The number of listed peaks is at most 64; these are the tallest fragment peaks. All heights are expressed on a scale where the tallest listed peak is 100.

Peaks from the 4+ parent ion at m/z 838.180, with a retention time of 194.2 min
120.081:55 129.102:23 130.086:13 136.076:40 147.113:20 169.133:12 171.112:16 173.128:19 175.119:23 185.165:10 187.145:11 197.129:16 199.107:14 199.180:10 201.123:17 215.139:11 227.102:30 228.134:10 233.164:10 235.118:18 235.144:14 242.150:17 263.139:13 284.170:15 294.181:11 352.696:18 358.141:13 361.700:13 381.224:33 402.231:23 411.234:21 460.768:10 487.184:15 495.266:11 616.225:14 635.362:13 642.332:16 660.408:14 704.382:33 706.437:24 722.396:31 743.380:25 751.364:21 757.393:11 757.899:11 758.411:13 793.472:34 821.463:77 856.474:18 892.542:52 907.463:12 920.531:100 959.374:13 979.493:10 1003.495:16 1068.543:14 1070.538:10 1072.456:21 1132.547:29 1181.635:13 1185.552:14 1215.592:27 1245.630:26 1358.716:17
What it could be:
#1 GPRPVQSVVPEMEESGAQLLLEM(+15.99)LTFNPHK 90%
Molecular formula: C147H237N39O46S2
Intensity explained: 69%
Protein's organism: Homo sapiens
Neutral mass: 3348.691 Da
Stretches of unproven order: G1-Q6, P10-L19
Ions assigned: 120.081: F immonium, 129.102: y1-18, 130.086: y1-17, 147.113: y1, 169.133: internal-PV-28, 187.145: internal-LT-28, 197.129: internal-PV, 199.107: internal-PE-28, 215.139: internal-LT, 227.102: internal-PE, 228.134: internal-VQ, 235.118: internal-PH, 242.150: internal-QL, 284.170: y2, 352.696: b7-18^2+, 358.141: internal-PEM, 361.700: b7^2+, 381.224: y3, 402.231: b8-18^2+, 411.234: b8^2+, 460.768: b9^2+, 487.184: internal-PEME, 495.266: y4, 616.225: internal-PEMEE, 635.362: b6, 642.332: y5, 704.382: b7-18, 722.396: b7, 743.380: y6, 793.472: a8, 821.463: b8, 856.474: y7, 920.531: b9, 1003.495: y8, 1068.543: b29^3+, 1132.547: y9, 1181.635: y10-64, 1215.592: y21^2+, 1245.630: y10, 1358.716: y11

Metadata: Organism of origin: Homo sapiens. The sample: run type: fraction series; strain: HEK293; material: cells; dose: 250 µg peptide; fraction: 04. The sample was digested using trypsin. Ion dissociation was performed by HCD.